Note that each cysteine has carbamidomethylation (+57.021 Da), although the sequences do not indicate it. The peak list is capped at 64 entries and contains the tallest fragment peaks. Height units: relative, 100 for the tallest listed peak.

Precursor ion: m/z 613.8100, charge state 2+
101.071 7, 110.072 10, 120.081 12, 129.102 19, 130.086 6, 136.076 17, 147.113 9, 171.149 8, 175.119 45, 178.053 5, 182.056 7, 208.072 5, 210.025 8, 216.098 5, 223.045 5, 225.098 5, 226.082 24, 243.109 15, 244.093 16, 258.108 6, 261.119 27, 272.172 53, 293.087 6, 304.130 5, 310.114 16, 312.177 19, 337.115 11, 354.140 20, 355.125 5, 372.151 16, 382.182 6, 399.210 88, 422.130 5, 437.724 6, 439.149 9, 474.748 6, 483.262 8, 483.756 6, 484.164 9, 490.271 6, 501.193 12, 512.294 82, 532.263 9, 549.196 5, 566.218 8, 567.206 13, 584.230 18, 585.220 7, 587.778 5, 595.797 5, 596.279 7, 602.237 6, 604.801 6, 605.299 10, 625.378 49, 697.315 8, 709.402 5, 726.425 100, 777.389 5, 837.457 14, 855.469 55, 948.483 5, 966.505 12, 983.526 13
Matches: {"[Formyl]-TNQETIISHR": "strong"}
Modified residues: formylation on the N-terminus
Molecular formula: C50H83N17O19
Explained intensity: 69%
Cleavages seen: 8 of 9
Source protein: Low-density lipoprotein receptor-related protein 2 (Lrp2, A2ARV4)
Location: 3261-3270
Taxon: Mus musculus
Stretches of unproven order: T1-N2
Explained peaks:
y1: 175.119
y2: 312.177
y3: 399.210
y4: 512.294
y5: 625.378
y6: 726.425
y7: 855.469
y8: 983.526
b2: 244.093
b3: 372.151
b4: 501.193
b5: 602.237
y3-17: 382.182
y6-17: 709.402
y7-18: 837.457
y8-17: 966.505
y8-18(2+): 483.262
y8-17(2+): 483.756
b2-18: 226.082
b3-18: 354.140
b3-17: 355.125
b4-17: 484.164
b5-18: 584.230
b5-17: 585.220
b6-18: 697.315
a2: 216.098
prec-18(2+): 604.801
prec-17(2+): 605.299
int. SH: 225.098
int. NQ: 243.109
int. QE: 258.108
immonium Q: 101.071
immonium H: 110.072

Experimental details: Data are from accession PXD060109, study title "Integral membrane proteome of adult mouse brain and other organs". Source organism: Mus musculus. Conditions of this sample: genotype: wild type; material: kidney; extract: integral membrane fraction (carbonate-extracted); time: adult. The protease used was trypsin.